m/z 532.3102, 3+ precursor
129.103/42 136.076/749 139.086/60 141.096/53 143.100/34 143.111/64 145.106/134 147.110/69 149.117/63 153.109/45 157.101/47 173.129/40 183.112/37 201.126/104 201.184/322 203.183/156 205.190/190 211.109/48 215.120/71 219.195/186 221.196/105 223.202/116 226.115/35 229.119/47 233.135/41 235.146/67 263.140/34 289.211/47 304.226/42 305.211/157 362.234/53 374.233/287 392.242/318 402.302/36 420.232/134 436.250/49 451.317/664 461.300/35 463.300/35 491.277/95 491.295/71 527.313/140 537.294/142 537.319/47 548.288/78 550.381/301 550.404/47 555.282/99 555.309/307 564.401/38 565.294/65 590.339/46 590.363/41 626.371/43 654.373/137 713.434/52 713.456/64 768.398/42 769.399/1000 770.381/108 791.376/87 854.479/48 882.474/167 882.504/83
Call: (itraq8)-SYVDLYVK(itraq8), probability 99%
Modified residues: an iTRAQ 8-plex tag on the N-terminus and an iTRAQ 8-plex tag on K8 | Chemical formula: C61[13C]14H119N15[15N]2O20 | Explained intensity: 52% | Bond coverage: 7 of 7 | From protein: DNA topoisomerase 2 (TOP2B, A0ABI7X2W7) | Protein positions: 288-295 | Species: Felis catus | Precursor neutral mass: 1593.909 Da
Explained peaks: y1 at 451.32; y2 at 550.38; y3 at 713.46; b1 at 392.24; b2 at 555.31; b3 at 654.37; b4 at 769.40; b5 at 882.47; b2-18 at 537.29; a2 at 527.31; a3 at 626.37; internal-DL at 229.12; internal-YV at 263.14; imm Y at 136.08; intact tag at 305.21

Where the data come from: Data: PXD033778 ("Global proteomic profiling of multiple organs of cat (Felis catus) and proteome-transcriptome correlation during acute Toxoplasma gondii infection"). Species: Felis catus. Recorded for this sample: time: 7 days post-infection. Proteolysis was carried out with trypsin. For these measurements the instrument was TripleTOF 5600.